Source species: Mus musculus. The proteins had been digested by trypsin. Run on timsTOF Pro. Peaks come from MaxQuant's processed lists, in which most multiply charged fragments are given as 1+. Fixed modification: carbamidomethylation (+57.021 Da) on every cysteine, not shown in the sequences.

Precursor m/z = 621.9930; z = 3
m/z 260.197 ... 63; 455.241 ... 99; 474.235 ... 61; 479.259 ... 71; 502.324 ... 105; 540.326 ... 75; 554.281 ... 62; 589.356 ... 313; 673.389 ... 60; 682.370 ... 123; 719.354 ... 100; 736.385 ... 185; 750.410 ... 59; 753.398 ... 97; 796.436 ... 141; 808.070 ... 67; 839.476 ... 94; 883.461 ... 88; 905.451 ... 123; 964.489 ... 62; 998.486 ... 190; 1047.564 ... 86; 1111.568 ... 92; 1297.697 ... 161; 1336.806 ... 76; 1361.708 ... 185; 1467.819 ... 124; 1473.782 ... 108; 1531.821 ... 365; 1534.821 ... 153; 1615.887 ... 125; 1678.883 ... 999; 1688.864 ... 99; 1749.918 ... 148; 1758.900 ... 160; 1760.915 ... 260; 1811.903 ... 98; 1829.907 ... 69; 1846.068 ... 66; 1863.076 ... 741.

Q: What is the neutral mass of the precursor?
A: 1862.957 Da, obtained as 3 × (m/z − 1.00728).

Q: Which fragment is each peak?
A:
260.197 y2
502.324 y4
589.356 y5
736.385 y6
883.461 y7
998.486 y8
1111.568 y9
1361.708 y11
1531.821 y13
1678.883 y14
1749.918 y15
753.398 b7
719.354 y6-NH3
1467.819 y13-CH4SO
964.489 b9-NH3
455.241 internal FGLH
479.259 internal HLID

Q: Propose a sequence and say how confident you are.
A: NAFGLHLIDFM[Oxidation]SEILK 99%

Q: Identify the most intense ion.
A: m/z 1678.883 is assigned as y14, that is, the last 14 residues (FGLHLIDFMSEILK), charge 1+.

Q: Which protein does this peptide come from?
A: Condensin complex subunit 2 (Ncaph, Q8C156), residues 122 to 137.

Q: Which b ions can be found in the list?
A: b7.